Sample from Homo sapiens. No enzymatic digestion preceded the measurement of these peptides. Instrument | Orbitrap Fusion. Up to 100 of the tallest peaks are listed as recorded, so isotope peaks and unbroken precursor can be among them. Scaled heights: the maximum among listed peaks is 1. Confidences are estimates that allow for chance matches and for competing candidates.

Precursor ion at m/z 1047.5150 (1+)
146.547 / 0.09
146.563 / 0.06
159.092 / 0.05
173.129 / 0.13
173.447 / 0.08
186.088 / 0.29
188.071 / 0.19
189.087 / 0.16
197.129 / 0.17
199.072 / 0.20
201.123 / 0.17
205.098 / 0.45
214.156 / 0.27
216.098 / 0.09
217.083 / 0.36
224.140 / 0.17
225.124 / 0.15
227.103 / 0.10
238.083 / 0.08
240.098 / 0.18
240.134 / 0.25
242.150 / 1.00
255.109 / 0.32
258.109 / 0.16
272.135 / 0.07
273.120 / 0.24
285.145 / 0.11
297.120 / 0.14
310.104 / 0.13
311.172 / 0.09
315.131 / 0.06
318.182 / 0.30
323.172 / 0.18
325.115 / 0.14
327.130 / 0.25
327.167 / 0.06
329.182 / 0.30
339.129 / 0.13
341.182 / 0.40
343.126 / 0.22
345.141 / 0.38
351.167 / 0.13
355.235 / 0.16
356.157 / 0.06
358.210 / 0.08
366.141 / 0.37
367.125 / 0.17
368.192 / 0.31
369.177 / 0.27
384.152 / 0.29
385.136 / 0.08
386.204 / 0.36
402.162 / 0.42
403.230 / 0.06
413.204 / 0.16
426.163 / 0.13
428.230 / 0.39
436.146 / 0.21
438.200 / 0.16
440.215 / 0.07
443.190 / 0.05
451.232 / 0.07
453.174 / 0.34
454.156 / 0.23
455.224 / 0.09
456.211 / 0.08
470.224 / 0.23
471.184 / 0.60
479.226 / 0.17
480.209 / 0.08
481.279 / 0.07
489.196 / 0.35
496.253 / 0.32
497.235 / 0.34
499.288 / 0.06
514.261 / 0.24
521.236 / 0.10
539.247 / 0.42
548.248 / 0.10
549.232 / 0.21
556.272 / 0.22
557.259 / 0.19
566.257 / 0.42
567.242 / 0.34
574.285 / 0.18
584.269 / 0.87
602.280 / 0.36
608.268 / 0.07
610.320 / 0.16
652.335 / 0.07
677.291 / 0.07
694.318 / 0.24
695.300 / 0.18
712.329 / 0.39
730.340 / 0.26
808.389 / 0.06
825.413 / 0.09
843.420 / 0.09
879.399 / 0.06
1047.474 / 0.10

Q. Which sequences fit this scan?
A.
1. SEQGSLQLW	0.99

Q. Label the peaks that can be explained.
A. 159.092 -> immonium W; 189.087 -> a2; 205.098 -> y1; 217.083 -> b2; 255.109 -> QGS-H2O internal; 273.120 -> QGS internal; 297.120 -> EQG-H2O internal; 311.172 -> SLQ-H2O internal; 315.131 -> EQG internal; 318.182 -> y2; 329.182 -> SLQ internal; 345.141 -> b3; 355.235 -> LQL internal; 384.152 -> b4-H2O; 385.136 -> b4-NH3; 386.204 -> QGSL internal; 402.162 -> b4; 428.230 -> y3-H2O; 471.184 -> b5-H2O; 489.196 -> b5; 574.285 -> a6; 584.269 -> b6-H2O; 602.280 -> b6; 712.329 -> b7-H2O; 730.340 -> b7; 825.413 -> b8-H2O; 843.420 -> b8